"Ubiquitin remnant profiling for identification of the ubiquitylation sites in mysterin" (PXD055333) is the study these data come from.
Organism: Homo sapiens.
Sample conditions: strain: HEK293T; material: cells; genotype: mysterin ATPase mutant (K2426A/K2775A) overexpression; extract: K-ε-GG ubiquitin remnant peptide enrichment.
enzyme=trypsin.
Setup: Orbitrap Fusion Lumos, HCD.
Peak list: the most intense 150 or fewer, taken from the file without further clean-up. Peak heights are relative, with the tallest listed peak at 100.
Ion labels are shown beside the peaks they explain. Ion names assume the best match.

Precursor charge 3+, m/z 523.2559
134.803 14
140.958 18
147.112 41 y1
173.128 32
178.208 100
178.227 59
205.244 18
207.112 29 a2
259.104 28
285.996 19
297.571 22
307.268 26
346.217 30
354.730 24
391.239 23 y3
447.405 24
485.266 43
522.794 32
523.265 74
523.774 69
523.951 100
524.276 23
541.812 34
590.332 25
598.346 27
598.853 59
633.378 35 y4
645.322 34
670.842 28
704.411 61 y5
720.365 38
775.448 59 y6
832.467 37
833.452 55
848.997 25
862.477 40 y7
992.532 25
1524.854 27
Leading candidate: FSNNNESAAK(gg)MIK
Posterior probability: 99%
Molecular formula: C65H106N20O23S; Cleavages seen: 6 of 12; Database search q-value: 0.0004; Source protein: Dynein axonemal light chain 4 (DNAL4, O96015); Position in protein: 46-58; Organism: Homo sapiens